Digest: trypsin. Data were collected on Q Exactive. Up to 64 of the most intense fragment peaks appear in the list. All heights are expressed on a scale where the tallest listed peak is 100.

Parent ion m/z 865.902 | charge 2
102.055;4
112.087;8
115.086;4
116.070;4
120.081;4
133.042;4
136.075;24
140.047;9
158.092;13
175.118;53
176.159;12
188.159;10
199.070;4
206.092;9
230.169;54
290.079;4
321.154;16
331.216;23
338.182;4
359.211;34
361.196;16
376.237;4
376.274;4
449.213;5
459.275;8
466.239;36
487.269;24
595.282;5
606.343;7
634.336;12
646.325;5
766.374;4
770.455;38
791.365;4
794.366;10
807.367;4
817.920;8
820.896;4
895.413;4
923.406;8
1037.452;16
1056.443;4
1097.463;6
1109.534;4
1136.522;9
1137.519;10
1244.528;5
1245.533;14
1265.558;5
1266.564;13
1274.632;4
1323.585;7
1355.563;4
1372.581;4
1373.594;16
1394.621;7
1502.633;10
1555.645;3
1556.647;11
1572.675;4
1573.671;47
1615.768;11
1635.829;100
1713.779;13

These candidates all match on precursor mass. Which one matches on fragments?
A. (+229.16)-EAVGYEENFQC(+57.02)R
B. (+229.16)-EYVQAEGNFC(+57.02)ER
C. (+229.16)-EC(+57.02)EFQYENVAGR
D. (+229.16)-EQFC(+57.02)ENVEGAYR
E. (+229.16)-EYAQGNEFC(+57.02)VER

D, namely (+229.16)-EQFC(+57.02)ENVEGAYR.

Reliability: 99%
Ion assignments: {"175.12": "y1", "338.18": "y2", "466.24": "y4", "595.28": "y5", "1097.46": "y9", "1244.53": "y10", "1372.58": "y11", "359.21": "b1", "487.27": "b2", "634.34": "b3", "794.37": "b4", "923.41": "b5", "1037.45": "b6", "1136.52": "b7", "1265.56": "b8", "158.09": "y1-NH3", "321.15": "y2-NH3", "449.21": "y4-NH3", "791.37": "y7-NH3", "1355.56": "y11-NH3", "331.22": "a1", "459.28": "a2", "606.34": "a3", "766.37": "a4", "895.41": "a5", "290.08": "internal C(+57.02)E", "102.06": "immonium E", "112.09": "immonium R-NH3", "120.08": "immonium F", "133.04": "immonium C(cam)", "136.08": "immonium Y", "230.17": "intact tag", "1137.52": "b7 M+1"}